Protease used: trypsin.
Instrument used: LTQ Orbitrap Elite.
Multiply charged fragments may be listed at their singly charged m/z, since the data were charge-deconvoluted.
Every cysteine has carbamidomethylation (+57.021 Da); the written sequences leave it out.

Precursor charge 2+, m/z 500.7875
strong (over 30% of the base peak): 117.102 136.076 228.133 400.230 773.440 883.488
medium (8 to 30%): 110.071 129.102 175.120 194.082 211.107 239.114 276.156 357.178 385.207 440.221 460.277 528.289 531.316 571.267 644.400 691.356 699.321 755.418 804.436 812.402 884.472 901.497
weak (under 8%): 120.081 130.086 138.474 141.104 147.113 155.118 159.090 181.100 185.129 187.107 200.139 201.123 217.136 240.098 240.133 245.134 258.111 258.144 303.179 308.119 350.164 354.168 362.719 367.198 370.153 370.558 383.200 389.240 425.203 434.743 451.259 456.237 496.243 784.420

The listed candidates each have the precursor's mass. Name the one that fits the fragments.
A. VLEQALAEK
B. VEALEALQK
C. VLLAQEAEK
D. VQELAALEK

(D)

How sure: 99%
Fragment ions: {"y1": 147.113, "y2": 276.156, "y3": 389.240, "y4": 460.277, "y5": 531.316, "y6": 644.400, "y7": 773.440, "y8": 901.497, "y8++": 451.259, "b2": 228.133, "b3": 357.178, "y1-H2O": 129.102, "y1-NH3": 130.086, "y2-H2O": 258.144, "y8-H2O": 883.488, "y8-NH3": 884.472, "b2-NH3": 211.107, "a2": 200.139, "internal LA": 185.129, "internal QE-H2O": 240.098, "internal QE": 258.111, "internal ELAA": 385.207}